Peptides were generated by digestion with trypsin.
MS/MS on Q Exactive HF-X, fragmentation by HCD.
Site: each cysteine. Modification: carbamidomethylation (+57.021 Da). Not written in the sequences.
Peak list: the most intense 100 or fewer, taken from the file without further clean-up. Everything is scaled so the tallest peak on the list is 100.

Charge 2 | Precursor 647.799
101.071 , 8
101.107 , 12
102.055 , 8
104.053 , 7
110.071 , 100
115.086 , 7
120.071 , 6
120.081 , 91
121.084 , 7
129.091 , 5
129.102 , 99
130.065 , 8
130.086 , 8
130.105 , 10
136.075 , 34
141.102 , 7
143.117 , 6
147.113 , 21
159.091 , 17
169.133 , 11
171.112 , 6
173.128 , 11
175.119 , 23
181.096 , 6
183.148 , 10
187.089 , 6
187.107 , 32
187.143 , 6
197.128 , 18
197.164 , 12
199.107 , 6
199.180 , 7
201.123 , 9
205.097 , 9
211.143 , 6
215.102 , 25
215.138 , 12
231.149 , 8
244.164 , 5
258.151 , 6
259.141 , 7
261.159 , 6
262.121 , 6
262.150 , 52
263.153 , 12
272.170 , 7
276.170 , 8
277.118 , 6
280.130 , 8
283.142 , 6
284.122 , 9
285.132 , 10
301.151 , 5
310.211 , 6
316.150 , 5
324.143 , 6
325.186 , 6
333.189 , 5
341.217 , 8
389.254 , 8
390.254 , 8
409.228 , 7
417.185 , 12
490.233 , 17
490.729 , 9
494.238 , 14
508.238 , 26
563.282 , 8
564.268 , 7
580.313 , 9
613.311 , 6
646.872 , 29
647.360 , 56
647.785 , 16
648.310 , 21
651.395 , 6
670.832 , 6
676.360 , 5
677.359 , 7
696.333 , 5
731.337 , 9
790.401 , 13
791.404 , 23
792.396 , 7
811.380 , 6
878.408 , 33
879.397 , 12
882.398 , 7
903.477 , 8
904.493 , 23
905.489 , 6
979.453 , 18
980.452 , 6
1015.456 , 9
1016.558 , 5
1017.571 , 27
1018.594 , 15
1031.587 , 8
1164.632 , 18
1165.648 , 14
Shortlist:
1. KGDELGMFHFGG (tentative)
Ions assigned: a1+ 101.107, Imm-E 102.055, Imm-M 104.053, Imm-H 110.071, Imm-F 120.081, Imm-F M+1 121.084, y3-H2O+ 262.121, y3+ 280.130, b3-H2O+ 283.142, b3-NH3+ 284.122, b3+ 301.151, y4+ 417.185, b9++ 508.238, b7+ 731.337, b8+ 878.408, b9+ 1015.456